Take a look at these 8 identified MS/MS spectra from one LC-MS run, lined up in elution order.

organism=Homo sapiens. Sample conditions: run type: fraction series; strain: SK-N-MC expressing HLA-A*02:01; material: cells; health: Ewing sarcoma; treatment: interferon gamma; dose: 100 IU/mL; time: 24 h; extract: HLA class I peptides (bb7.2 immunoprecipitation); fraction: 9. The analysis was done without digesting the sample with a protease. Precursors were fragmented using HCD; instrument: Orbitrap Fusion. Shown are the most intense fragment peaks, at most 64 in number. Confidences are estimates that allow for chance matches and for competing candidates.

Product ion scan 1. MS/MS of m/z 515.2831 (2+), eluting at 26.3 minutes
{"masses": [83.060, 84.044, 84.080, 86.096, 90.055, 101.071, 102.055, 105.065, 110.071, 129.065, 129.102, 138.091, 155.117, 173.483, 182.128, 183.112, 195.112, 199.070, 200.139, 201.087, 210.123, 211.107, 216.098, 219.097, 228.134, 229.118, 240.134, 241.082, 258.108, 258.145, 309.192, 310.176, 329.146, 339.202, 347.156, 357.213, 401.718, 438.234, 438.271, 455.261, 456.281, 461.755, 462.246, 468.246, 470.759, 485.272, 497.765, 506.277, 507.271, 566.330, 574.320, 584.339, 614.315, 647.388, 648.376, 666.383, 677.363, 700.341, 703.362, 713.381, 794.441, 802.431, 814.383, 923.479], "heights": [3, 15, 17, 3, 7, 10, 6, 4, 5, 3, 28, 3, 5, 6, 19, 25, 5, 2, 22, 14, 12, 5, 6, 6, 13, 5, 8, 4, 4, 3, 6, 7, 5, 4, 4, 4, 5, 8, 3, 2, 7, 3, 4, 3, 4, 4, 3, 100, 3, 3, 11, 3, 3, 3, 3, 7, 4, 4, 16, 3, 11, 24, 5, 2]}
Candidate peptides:
* QVVEKVQEA, probability 99%
Chemical formula: C44H76N12O16
Bond coverage: 7 of 8
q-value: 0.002
Assignments: 84.044 = imm(E-H2O), 84.080 = imm(K-NH3), 90.055 = y1, 101.071 = a1, 102.055 = imm(E), 200.139 = a2, 201.087 = y2-H2O, 210.123 = b2-H2O, 211.107 = b2-NH3, 219.097 = y2, 228.134 = b2, 229.118 = int VE, 240.134 = int EK-H2O, 258.108 = int QE, 258.145 = int EK, 309.192 = b3-H2O, 310.176 = b3-NH3, 329.146 = y3-H2O, 339.202 = int VEK-H2O, 347.156 = y3, 357.213 = int VEK, 401.718 = y7++, 438.234 = b4-H2O, 456.281 = int VVEK, 461.755 = b8-H2O++, 462.246 = b8-NH3++, 470.759 = b8++, 485.272 = int EKVQ, 506.277 = parent-H2O++, 566.330 = b5-H2O, 574.320 = y5, 584.339 = b5, 666.383 = b6-NH3, 703.362 = y6, 794.441 = b7-NH3, 802.431 = y7, 923.479 = b8-NH3

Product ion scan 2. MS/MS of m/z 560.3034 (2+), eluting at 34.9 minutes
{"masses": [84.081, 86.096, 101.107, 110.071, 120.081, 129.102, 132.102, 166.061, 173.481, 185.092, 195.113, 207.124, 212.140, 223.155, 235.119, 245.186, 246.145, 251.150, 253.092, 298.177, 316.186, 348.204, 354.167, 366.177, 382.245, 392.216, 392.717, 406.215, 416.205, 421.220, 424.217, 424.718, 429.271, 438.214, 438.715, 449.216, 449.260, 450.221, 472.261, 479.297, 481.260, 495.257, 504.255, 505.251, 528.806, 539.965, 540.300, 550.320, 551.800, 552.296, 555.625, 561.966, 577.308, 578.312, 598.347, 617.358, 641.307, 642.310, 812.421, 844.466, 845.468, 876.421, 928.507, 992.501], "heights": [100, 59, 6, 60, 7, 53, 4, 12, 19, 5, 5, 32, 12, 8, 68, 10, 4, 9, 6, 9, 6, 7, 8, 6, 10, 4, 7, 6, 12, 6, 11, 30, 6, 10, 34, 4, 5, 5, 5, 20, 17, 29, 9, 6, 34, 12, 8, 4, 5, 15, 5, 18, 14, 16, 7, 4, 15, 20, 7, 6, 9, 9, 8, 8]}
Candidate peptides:
* KM[Oxidation]LDHPHII, probability 99%
Chemical formula: C50H82N14O13S
Bond coverage: 6 of 8
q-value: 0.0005
Assignments: 84.081 = imm(K-NH3), 86.096 = imm(L/I), 101.107 = a1, 110.071 = imm(H), 132.102 = y1, 212.140 = b2-CH4SO, 245.186 = y2, 348.204 = int PHI, 366.177 = int LDH, 382.245 = y3, 438.214 = b7++, 479.297 = y4, 504.255 = b4, 577.308 = b5-CH4SO, 641.307 = b5, 844.466 = y7

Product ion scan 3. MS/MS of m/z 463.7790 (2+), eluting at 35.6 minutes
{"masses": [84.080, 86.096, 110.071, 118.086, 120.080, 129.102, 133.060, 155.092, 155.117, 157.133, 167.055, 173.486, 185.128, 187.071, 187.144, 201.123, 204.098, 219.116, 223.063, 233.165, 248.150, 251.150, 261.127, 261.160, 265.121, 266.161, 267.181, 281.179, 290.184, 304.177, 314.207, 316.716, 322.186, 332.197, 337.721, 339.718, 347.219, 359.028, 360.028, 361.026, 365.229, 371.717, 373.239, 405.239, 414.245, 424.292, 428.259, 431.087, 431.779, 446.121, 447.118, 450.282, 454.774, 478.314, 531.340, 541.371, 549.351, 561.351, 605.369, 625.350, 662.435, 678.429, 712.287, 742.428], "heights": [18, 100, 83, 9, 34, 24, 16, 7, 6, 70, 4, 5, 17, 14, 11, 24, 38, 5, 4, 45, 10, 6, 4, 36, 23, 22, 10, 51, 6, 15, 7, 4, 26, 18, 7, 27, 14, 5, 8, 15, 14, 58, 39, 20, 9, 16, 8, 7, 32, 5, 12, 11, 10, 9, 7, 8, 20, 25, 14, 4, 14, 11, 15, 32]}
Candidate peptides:
* ALHKVIM[Oxidation]V, probability 99%
Chemical formula: C42H75N11O10S
Bond coverage: 7 of 7
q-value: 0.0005
Assignments: 84.080 = imm(K-NH3), 86.096 = imm(L/I), 110.071 = imm(H), 118.086 = y1, 157.133 = a2, 185.128 = b2, 201.123 = y2-CH4SO, 251.150 = int LH, 261.127 = int IM[Oxidation], 265.121 = y2, 266.161 = int HK, 304.177 = b3-H2O, 314.207 = y3-CH4SO, 322.186 = b3, 339.718 = y6-CH4SO++, 365.229 = int HKV, 371.717 = y6++, 405.239 = b7++, 428.259 = y7++, 431.779 = parent-CH4SO++, 450.282 = b4, 454.774 = parent-H2O++, 478.314 = int LHKV, 531.340 = b5-H2O, 541.371 = y5-CH4SO, 549.351 = b5, 605.369 = y5, 662.435 = b6, 678.429 = y6-CH4SO, 742.428 = y6

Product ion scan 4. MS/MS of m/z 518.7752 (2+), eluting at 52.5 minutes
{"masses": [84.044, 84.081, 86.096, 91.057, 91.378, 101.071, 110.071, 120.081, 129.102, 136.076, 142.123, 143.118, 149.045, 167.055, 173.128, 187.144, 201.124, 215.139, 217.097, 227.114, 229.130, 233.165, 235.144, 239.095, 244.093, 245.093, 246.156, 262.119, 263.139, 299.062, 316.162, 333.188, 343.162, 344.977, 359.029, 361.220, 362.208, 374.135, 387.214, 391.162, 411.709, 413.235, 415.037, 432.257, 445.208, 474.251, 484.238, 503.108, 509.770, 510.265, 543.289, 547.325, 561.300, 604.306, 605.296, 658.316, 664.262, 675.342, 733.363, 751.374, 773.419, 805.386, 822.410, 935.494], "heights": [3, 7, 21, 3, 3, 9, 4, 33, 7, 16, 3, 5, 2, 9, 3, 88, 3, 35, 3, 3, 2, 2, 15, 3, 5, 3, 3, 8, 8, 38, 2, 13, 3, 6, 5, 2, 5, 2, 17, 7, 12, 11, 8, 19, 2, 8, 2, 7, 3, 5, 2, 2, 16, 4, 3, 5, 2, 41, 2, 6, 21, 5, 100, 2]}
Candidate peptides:
* TLFNEVSRA, probability 99%
Chemical formula: C45H73N13O15
Bond coverage: 8 of 8
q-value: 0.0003
Assignments: 84.044 = imm(E-H2O), 86.096 = imm(L/I), 120.081 = imm(F), 187.144 = a2, 215.139 = b2, 229.130 = y2-NH3, 244.093 = int NE, 246.156 = y2, 262.119 = int FN, 316.162 = y3-NH3, 333.188 = y3, 343.162 = int NEV, 362.208 = b3, 391.162 = int FNE, 411.709 = y7++, 432.257 = y4, 474.251 = b8++, 509.770 = parent-H2O++, 510.265 = parent-NH3++, 543.289 = y5-H2O, 561.300 = y5, 605.296 = b5, 658.316 = y6-NH3, 675.342 = y6, 805.386 = y7-NH3, 822.410 = y7, 935.494 = y8

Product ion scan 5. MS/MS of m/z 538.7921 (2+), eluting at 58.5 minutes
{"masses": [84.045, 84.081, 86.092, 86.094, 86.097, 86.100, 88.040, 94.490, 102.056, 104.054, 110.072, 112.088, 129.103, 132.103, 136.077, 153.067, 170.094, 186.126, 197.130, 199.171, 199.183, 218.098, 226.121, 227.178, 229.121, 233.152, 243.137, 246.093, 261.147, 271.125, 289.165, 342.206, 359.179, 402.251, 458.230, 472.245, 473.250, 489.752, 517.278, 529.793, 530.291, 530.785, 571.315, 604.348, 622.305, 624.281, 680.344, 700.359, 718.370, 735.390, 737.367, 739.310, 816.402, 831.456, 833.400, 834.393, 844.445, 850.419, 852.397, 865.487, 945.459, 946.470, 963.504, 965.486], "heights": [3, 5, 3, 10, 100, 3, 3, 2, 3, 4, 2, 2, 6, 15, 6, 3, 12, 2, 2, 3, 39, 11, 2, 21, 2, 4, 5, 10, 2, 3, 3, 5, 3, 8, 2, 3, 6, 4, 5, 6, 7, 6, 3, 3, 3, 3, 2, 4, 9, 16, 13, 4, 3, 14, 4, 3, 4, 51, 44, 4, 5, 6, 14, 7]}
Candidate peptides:
* ILDMRTNTI, probability 99%
Chemical formula: C45H81N13O15S
Bond coverage: 6 of 8
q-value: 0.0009
Assignments: 86.097 = imm(L/I), 88.040 = imm(D), 104.054 = imm(M), 112.088 = imm(R-NH3), 132.103 = y1, 199.183 = a2, 227.178 = b2, 229.121 = int LD, 233.152 = y2, 342.206 = b3, 473.250 = b4, 529.793 = parent-H2O++, 530.291 = parent-H2O++ 13C, 604.348 = y5, 718.370 = y6-NH3, 735.390 = y6, 833.400 = y7-NH3, 844.445 = b7, 850.419 = y7, 946.470 = y8-NH3, 963.504 = y8
Probable co-eluting peptide: LLDGYDNRL [z=2] - 402.251 = y3, 517.278 = y4, 680.344 = y5, 737.367 = y6, 852.397 = y7, 965.486 = y8

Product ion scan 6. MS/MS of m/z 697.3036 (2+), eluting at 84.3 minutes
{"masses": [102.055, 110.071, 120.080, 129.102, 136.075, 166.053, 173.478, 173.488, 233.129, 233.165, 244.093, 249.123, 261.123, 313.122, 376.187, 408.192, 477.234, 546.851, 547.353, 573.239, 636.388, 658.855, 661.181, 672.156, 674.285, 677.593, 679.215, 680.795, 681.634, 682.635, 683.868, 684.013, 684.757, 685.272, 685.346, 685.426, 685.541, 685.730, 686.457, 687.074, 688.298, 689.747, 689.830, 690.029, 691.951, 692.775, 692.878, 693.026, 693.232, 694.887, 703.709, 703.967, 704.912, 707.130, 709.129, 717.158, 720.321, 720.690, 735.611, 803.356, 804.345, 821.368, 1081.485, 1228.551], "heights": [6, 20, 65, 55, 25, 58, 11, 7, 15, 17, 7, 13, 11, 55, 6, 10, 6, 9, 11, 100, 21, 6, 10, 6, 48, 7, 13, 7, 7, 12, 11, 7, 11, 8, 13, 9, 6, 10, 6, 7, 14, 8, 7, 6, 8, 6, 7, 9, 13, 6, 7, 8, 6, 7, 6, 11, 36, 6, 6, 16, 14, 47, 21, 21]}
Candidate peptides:
* FLDTNETPYFM[Oxidation], probability 99%
Chemical formula: C64H88N12O21S
Bond coverage: 6 of 10
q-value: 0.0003
Assignments: 102.055 = imm(E), 120.080 = imm(F), 136.075 = imm(Y), 166.053 = y1, 233.129 = int PY-CO, 233.165 = a2, 244.093 = int NE, 249.123 = y2-CH4SO, 261.123 = int PY, 313.122 = y2, 376.187 = b3, 408.192 = int PYF, 477.234 = b4, 573.239 = y4, 674.285 = y5, 688.298 = parent-H2O++, 720.321 = b6, 803.356 = b7-H2O, 804.345 = b7-NH3, 821.368 = b7, 1081.485 = b9, 1228.551 = b10

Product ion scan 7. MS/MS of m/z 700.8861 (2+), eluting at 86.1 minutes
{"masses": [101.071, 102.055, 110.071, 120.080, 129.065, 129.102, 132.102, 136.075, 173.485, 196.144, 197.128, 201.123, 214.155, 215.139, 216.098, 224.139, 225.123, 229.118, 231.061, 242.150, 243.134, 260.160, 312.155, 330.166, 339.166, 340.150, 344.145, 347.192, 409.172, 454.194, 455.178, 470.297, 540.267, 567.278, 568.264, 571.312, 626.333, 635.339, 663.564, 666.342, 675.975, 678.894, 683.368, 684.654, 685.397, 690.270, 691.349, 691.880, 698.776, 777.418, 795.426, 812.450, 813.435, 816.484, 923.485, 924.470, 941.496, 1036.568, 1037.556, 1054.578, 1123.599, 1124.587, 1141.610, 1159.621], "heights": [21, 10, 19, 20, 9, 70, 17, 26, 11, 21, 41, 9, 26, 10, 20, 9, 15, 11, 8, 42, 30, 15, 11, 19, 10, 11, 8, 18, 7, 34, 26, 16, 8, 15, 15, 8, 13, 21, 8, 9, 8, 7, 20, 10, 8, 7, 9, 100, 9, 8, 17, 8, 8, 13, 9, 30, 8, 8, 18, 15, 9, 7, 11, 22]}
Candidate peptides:
* QLDDLKVELSQL, probability 99%
Chemical formula: C61H105N15O22
Bond coverage: 7 of 11
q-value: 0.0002
Assignments: 101.071 = a1, 102.055 = imm(E), 132.102 = y1, 201.123 = int LS, 214.155 = a2, 216.098 = int SQ, 224.139 = b2-H2O, 225.123 = b2-NH3, 229.118 = int LD, 231.061 = int DD, 242.150 = b2, 243.134 = y2-NH3, 260.160 = y2, 330.166 = y3-NH3, 339.166 = b3-H2O, 340.150 = b3-NH3, 344.145 = int LDD, 347.192 = y3, 454.194 = b4-H2O, 455.178 = b4-NH3, 470.297 = int LKVE, 567.278 = b5-H2O, 568.264 = b5-NH3, 571.312 = b10++, 626.333 = b11-H2O++, 635.339 = b11++, 691.880 = parent-H2O++, 795.426 = b7-NH3, 812.450 = b7, 816.484 = y7, 923.485 = b8-H2O, 924.470 = b8-NH3, 941.496 = b8, 1036.568 = b9-H2O, 1037.556 = b9-NH3, 1054.578 = b9, 1123.599 = b10-H2O, 1124.587 = b10-NH3, 1141.610 = b10, 1159.621 = y10

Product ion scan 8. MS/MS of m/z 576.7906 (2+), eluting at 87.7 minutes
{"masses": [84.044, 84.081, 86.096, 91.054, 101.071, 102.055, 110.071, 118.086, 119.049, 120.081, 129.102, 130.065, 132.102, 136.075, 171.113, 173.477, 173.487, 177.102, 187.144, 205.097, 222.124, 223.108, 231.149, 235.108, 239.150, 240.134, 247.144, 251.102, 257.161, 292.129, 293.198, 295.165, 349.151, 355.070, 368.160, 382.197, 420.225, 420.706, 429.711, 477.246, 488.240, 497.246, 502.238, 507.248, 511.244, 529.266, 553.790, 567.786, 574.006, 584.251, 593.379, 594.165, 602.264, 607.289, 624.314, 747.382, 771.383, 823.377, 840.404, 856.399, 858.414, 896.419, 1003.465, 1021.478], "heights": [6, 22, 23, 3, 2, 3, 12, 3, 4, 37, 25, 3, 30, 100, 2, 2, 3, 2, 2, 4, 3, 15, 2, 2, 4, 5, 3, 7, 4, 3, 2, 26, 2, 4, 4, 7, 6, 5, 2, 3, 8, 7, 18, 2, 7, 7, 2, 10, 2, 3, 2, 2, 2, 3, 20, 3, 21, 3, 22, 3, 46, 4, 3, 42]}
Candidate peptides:
* KQYGFFSYL, probability 99%
Chemical formula: C58H77N11O14
Bond coverage: 7 of 8
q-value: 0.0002
Assignments: 84.044 = imm(Q-NH3), 84.081 = imm(K-NH3), 86.096 = imm(L/I), 101.071 = imm(Q), 120.081 = imm(F), 132.102 = y1, 136.075 = imm(Y), 177.102 = int GF-CO, 205.097 = int GF, 223.108 = int SY-CO, 235.108 = int FS, 239.150 = b2-H2O, 240.134 = b2-NH3, 251.102 = int SY, 257.161 = b2, 292.129 = int QY, 295.165 = y2, 349.151 = int QYG, 368.160 = int YGF, 382.197 = y3, 420.225 = b3, 420.706 = b7-H2O++, 429.711 = b7++, 477.246 = b4, 502.238 = b8-H2O++, 511.244 = b8++, 529.266 = y4, 567.786 = parent-H2O++, 607.289 = b5-NH3, 624.314 = b5, 771.383 = b6, 840.404 = b7-H2O, 858.414 = b7, 896.419 = y7, 1003.465 = b8-H2O, 1021.478 = b8